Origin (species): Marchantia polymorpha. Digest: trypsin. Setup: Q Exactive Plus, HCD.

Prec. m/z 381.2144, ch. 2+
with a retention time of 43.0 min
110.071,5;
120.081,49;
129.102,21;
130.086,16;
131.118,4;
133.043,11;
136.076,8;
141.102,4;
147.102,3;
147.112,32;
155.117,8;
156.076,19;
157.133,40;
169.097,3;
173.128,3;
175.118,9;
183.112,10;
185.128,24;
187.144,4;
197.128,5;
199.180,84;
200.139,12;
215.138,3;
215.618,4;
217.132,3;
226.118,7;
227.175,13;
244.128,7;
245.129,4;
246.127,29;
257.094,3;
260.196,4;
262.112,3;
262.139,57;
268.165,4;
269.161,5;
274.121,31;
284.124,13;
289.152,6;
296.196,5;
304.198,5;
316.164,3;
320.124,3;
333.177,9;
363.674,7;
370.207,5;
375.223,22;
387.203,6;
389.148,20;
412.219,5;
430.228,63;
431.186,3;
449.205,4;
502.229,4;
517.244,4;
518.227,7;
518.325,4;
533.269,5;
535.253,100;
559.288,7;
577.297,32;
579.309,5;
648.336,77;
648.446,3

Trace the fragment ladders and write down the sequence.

Taking the precursor at m/z 381.2144 with its charge of 2+, we get a neutral mass of 760.414 Da.

y series | from C-terminus | start H2O + H+ (19.018):
y1 147.112: +128.094 = K
y2 262.139: +115.027 = D
y3 333.177: +71.038 = A
y4 430.228: +97.051 = P
y5 577.297: +147.069 = F
y6 648.336: +71.039 = A
Last y ion to whole peptide (MH+): 113.09 = L/I

The assignment is LAFPADK, and calculation gives its mass as 760.412 Da. These steps cannot tell L from I.

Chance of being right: 99%
Assignments: 648.34 y(6), 430.23 y(4), 262.14 y(2), 120.08 immonium F, 157.13 a(2), 147.11 y(1), 577.30 y(5), 185.13 b(2), 129.10 y(1)-H2O, 130.09 y(1)-NH3, 284.12 int PAD, 333.18 y(3), 244.13 y(2)-H2O, 559.29 y(5)-H2O, 387.20 int AFPA, 289.15 y(5)^2, 412.22 y(4)-H2O, 304.20 a(3), 245.13 int FP, 141.10 int PA-CO, 215.62 y(4)^2, 217.13 int FP-CO, 316.16 int AFP, 169.10 int PA